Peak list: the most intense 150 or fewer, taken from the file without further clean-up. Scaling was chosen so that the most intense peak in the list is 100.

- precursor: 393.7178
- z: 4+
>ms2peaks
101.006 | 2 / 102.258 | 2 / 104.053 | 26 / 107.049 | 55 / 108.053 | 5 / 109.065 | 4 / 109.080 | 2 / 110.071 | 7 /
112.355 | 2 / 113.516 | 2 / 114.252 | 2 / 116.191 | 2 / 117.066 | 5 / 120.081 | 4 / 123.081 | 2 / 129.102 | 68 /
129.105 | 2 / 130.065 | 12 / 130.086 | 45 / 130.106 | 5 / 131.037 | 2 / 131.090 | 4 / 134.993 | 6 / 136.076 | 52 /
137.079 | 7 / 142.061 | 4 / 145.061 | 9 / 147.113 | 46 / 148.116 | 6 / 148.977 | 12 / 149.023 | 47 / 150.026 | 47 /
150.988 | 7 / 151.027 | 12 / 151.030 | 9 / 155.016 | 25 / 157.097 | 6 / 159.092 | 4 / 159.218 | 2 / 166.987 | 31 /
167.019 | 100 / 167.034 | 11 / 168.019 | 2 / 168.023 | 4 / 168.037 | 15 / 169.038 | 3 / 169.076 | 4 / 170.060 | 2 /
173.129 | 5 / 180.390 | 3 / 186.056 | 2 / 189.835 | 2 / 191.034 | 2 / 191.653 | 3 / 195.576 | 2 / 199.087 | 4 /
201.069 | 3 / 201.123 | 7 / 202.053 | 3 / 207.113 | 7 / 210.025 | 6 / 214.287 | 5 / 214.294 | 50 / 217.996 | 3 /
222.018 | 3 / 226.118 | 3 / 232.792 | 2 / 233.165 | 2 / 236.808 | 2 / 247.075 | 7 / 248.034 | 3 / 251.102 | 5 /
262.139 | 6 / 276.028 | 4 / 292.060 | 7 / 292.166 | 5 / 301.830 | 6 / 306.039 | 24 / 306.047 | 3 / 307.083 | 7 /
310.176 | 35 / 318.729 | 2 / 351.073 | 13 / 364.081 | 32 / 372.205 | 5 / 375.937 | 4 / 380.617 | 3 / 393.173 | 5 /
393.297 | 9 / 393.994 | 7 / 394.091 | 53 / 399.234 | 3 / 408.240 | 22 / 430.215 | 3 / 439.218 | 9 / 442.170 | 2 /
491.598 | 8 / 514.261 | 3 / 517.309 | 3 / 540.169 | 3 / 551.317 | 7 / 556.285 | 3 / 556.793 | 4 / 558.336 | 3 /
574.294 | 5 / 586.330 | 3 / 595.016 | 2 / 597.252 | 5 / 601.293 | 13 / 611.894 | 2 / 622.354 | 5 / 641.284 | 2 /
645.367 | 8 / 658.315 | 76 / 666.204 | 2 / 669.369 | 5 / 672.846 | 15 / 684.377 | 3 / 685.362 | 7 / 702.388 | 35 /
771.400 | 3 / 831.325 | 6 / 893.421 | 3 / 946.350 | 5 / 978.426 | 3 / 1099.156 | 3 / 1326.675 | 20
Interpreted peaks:
147.11 y1
262.14 y2
517.31 y4
645.37 y5
702.39 y6
408.24 y7++
491.60 y13+++
157.10 b2
130.09 y1-NH3
684.38 y6-H2O
685.36 y6-NH3
399.23 y7-H2O++
226.12 b3-H2O
129.10 a2
514.26 int LRED
131.09 y1-NH3 13C
148.12 y1 13C
Top hit: VGSLREDIGQRVDK [very high, 99%]
Modified residues: none
Theoretical neutral mass: 1570.8427 Da
Explained intensity: 20%
Taxon: Synechocystis sp.
Residues the ladder does not order: S3-D7, R11-V12

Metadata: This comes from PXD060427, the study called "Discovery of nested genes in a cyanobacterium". Sample species: Synechocystis sp. PCC 6803. For digestion, trypsin was used. Instrument of acquisition: Q Exactive HF. These are deconvoluted peaks, so an ion of higher charge, the precursor included, can appear at its 1+ m/z.